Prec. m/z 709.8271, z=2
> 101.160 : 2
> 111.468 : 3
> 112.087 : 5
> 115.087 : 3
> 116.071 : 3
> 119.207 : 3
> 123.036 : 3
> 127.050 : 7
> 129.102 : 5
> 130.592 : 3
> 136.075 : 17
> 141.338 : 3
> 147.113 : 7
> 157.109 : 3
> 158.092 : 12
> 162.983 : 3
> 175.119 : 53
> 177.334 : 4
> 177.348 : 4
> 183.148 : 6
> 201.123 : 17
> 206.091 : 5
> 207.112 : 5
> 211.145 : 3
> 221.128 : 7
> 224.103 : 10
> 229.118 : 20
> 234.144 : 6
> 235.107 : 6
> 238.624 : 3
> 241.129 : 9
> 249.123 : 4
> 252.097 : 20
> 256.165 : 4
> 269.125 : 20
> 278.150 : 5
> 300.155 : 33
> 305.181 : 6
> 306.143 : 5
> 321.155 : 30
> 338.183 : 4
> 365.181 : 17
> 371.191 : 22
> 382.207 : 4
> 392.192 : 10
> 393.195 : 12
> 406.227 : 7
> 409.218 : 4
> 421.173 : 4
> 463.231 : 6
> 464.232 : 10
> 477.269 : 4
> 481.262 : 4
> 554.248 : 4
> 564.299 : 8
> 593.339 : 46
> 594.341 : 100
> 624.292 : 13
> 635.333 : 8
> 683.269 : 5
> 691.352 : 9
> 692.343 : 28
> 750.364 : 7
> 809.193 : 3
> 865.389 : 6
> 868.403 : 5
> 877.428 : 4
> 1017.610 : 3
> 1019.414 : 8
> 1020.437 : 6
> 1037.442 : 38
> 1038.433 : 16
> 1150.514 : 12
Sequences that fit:
1. [Carbamidomethyl]-NPLGDDDASATASK 0.70
Neutral mass: 1417.640 Da
Labelled peaks: {"147.11": "y1", "234.14": "y2", "305.18": "y3", "406.23": "y4", "477.27": "y5", "564.30": "y6", "635.33": "y7", "750.36": "y8", "865.39": "y9", "1037.44": "y11", "1150.51": "y12", "624.29": "y13++", "269.13": "b2", "382.21": "b3", "554.25": "b5", "129.10": "y1-H2O", "1019.41": "y11-H2O", "252.10": "b2-NH3", "365.18": "b3-NH3", "241.13": "a2"}

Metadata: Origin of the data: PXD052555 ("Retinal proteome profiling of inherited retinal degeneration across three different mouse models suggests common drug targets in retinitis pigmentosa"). Species of origin: Mus musculus. Frozen retinas ground in liquid nitrogen, lysed in SDC buffer, reduced with TCEP, alkylated with chloroacetamide, digested with Lys-C and trypsin, desalted on C18; label-free DDA LC-MS/MS on Q Exactive, MaxQuant/MaxLFQ quantification. Sample conditions: material: retina; genotype: wild type; health: healthy; time: postnatal day 38; setting: dark rearing to postnatal day 28, then cyclic light rearing for 9 days; sex: male. Digestion: trypsin. The instrument in this experiment was Q Exactive; ions were fragmented by HCD.